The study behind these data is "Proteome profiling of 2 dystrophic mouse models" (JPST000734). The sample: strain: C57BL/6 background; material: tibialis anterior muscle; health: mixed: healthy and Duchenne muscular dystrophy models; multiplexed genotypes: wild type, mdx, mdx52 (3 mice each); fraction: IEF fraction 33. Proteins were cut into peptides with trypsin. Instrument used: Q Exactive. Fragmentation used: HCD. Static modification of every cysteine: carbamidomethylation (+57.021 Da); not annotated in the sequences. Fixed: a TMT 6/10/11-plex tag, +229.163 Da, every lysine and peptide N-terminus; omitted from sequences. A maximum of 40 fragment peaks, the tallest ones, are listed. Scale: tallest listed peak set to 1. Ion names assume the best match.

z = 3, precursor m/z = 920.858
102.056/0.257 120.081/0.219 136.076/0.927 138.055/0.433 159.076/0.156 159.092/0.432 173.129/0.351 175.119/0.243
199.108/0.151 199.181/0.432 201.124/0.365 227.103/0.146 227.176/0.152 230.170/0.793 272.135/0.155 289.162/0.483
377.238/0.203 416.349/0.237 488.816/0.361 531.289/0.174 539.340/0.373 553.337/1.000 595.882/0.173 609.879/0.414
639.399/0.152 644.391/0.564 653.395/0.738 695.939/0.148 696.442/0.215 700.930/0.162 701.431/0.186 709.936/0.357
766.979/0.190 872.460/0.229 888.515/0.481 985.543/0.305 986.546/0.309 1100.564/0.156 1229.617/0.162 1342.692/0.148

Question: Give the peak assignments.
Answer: E immonium = 102.056, F immonium = 120.081, internal IS-CO = 173.129, y1+ = 175.119, internal LL-CO = 199.181, internal IS = 201.124, internal LL = 227.176, intact tag = 230.170, y2-NH3+ = 272.135, y2+ = 289.162, b1+ = 377.238, b4++ = 488.816, y4+ = 531.289, b5++ = 553.337, b6++ = 609.879, b7-H2O++ = 644.391, b7++ = 653.395, b8-H2O++ = 700.930, b8-NH3++ = 701.431, b8++ = 709.936, y7+ = 872.460, b11++ = 888.515, y8+ = 985.543, y8+ isotope = 986.546, y9+ = 1100.564, y10+ = 1229.617, y11+ = 1342.692

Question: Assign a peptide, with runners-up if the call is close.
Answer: FLKEEISLLEDLNQVIENR
P(correct): 99%

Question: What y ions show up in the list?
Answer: y1, y2, y4, y7, y8, y9, y10 and y11.